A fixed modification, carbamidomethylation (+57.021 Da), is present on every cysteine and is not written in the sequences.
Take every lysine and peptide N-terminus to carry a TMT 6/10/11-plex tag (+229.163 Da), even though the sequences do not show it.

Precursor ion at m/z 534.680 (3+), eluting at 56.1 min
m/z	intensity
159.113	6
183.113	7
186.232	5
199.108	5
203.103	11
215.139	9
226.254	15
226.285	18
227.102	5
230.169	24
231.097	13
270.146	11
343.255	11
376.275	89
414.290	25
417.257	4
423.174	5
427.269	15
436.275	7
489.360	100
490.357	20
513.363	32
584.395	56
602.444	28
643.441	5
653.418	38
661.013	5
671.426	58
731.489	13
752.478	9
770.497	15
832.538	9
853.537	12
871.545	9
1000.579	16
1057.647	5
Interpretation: LAVASVTEILK
Posterior probability: 99%
Chemical formula: C68[13C]8H134N14[15N]2O20 | Monoisotopic mass: 1601.0169 Da | Bond coverage: 10 of 10 | Observed mass: 1601.018 Da | Order not fixed by the main ion series: none
Matched peaks: TE-CO internal = 203.103; cleaved tag = 230.169; TE internal = 231.097; b1 = 343.255; y1 = 376.275; b2 = 414.290; y2 = 489.360; b3 = 513.363; b4 = 584.395; y3 = 602.444; b5-H2O = 653.418; b5 = 671.426; y4 = 731.489; b6-H2O = 752.478; b6 = 770.497; y5 = 832.538; b7-H2O = 853.537; b7 = 871.545; b8 = 1000.579

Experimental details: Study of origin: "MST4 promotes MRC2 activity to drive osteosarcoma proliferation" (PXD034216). The sample originates from Homo sapiens. The sample: strain: SaOS-2; material: osteosarcoma cells; tmt mix: MST4 overexpression and empty vector control, three replicates each. Cleavage enzyme: trypsin. The fragmentation method was HCD, and the measurements were made on Orbitrap Fusion.